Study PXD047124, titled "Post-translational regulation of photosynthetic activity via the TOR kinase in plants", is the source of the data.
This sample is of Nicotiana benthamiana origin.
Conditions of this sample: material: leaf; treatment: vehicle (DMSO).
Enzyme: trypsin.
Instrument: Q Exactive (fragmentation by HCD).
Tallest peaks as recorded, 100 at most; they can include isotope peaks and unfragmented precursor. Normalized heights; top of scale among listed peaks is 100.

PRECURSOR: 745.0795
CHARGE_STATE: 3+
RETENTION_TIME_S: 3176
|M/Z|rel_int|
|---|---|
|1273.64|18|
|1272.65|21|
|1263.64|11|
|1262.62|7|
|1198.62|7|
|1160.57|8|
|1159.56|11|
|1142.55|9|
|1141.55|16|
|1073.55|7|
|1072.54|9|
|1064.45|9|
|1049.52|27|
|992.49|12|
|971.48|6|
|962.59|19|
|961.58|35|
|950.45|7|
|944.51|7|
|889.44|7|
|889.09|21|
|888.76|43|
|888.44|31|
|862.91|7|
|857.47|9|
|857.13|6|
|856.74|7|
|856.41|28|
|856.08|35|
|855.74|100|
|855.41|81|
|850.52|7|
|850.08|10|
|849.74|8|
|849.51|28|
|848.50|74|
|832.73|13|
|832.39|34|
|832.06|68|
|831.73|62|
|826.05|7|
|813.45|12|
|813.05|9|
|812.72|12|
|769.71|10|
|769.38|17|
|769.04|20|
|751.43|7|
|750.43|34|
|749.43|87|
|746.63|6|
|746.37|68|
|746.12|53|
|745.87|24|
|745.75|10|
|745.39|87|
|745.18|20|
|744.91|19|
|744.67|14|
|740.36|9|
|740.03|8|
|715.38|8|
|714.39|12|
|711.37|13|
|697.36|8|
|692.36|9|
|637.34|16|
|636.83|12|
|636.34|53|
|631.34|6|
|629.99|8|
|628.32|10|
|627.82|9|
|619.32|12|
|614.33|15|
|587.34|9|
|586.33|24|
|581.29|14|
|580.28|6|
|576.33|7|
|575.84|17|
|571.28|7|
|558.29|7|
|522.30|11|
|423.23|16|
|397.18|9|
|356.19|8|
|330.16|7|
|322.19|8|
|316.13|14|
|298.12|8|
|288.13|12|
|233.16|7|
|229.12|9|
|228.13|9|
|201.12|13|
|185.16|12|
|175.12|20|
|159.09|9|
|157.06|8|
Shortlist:
1) TGPPDIKDTFSLLVLNVTFR, near certain
Mods: none
Calculated monoisotopic mass: 2232.2154 Da
Error: +0.6 ppm
Bonds covered: 11 of 19
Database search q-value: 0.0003
Order taken from the database: T1-I6, K7-F10
Interpreted peaks: 175.12: y1 | 322.19: y2 | 423.23: y3 | 522.30: y4 | 636.34: y5 | 749.43: y6 | 848.50: y7 | 961.58: y8 | 581.29: b6 | 1072.54: b10 | 1159.56: b11 | 580.28: b11^2 | 1272.65: b12 | 636.83: b12^2 | 619.32: y5-NH3 | 692.36: b7-NH3 | 1141.55: b11-H2O | 571.28: b11-H2O^2 | 627.82: b12-H2O^2 | 628.32: b12-NH3^2 | 228.13: a3 | 750.43: y6 isotope | 751.43: y6 2nd isotope | 962.59: y8 isotope | 1073.55: b10 isotope | 1160.57: b11 isotope